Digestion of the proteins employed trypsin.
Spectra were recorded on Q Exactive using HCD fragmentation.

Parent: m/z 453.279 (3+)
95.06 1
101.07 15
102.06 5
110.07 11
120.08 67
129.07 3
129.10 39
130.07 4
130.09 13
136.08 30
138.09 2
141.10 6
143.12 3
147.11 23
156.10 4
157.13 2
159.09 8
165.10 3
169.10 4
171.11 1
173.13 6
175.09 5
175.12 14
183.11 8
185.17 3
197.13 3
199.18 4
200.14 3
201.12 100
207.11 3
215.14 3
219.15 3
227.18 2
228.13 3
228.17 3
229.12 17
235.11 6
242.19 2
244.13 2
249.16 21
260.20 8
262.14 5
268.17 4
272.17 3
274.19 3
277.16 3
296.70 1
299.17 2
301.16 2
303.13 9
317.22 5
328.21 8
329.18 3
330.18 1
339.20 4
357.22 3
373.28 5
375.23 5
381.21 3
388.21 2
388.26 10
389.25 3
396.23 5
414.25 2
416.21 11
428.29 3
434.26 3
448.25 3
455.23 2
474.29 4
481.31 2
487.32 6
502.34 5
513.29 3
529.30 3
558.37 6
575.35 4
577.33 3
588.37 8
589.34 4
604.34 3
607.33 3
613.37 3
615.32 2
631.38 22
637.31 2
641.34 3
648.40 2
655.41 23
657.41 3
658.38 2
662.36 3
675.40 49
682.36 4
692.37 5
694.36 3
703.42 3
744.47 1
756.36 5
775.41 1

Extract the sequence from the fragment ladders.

Given a precursor m/z of 453.279 and a charge of 3+, the neutral mass equals 1356.815 Da.

The y series is read from the C-terminus and starts from water plus a proton (19.018):
y1 147.11: +128.09 = K
y2 260.20: +113.09 = L/I
y3 317.22: +57.02 = G
y4 388.26: +71.04 = A
y5 487.32: +99.06 = V
y6 558.37: +71.05 = A
y7 655.41: +97.04 = P
Remainder from the last y ion to MH+: 702.41 = an unread stretch

b ladder, read from the N-terminal end, beginning with a proton (1.007):
b2 228.17: +227.16 = maybe K + V; order not shown
b4 428.29: +200.12 = maybe L/I + S, or T + V; order not shown
b5 575.35: +147.06 = F
b6 703.42: +128.07 = Q

Reading, N- to C-terminus: {227.16}{200.12}FQPAVAGLK (unresolved stretches are given as masses). L is written for L/I.

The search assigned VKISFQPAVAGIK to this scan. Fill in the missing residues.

The gap of 227.16 is VK, calculated 227.163.
The gap of 200.12 is IS, calculated 200.116.
The peptide's calculated mass is 1356.813 Da.

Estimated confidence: confident
Ion assignments: 120.08 immonium F, 129.10 y1-H2O+, 655.41 y7+, 147.11 y1+, 101.07 immonium Q, 130.09 y1-NH3+, 388.26 y4+, 328.21 y7++, 260.20 y2+, 487.32 y5+, 558.37 y6+, 396.23 internal QPAV, 317.22 y3+, 339.20 internal PAVA, 268.17 internal PAV, 575.35 b5+, 228.13 internal VAG, 428.29 b4+, 228.17 b2+, 703.42 b6+, 242.19 y2-H2O+, 299.17 internal AVAG